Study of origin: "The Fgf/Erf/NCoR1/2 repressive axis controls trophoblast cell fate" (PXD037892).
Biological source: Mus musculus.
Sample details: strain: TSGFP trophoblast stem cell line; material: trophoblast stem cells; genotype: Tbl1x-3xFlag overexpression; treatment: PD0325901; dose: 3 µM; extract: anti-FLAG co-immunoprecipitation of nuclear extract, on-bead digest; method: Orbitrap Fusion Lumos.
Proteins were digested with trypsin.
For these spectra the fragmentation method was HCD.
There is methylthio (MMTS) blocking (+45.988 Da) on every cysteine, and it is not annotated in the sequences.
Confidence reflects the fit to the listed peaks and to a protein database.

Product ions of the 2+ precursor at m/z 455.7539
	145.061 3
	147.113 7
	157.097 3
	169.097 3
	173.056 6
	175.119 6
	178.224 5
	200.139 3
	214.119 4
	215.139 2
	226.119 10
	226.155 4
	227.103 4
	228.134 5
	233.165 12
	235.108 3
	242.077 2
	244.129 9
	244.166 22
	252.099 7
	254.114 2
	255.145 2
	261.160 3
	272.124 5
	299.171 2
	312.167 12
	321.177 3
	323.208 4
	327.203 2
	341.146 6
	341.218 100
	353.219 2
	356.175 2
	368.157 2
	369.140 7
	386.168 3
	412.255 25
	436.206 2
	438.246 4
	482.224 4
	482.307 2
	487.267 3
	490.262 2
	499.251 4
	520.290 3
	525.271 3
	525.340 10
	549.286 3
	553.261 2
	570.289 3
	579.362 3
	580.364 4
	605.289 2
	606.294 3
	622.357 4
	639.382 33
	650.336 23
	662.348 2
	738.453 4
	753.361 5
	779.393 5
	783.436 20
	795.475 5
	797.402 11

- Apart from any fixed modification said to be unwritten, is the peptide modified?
  Yes, it is modified: deamidation on N1.

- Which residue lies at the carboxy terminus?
  That is lysine (K).

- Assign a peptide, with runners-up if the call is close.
  N[Deamidated]GVNLAPPK [almost certain]

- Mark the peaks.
  a2: 145.061
y1: 147.113
int(GV): 157.097
int(AP): 169.097
b2: 173.056
int(NL-CO): 200.139
int(VN): 214.119
y2-H2O: 226.155
int(NL): 228.134
a3: 244.129
y2: 244.166
b3-H2O: 254.114
b3: 272.124
int(NLA): 299.171
y3-H2O: 323.208
int(VNL): 327.203
y3: 341.218
b4-H2O: 368.157
b4-NH3: 369.140
b4: 386.168
y4: 412.255
b5-NH3: 482.224
b5: 499.251
y5: 525.340
b6-NH3: 553.261
b6: 570.289
y6-NH3: 622.357
y6: 639.382
y7: 738.453
y8: 795.475

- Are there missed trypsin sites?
  Missed sites: 0.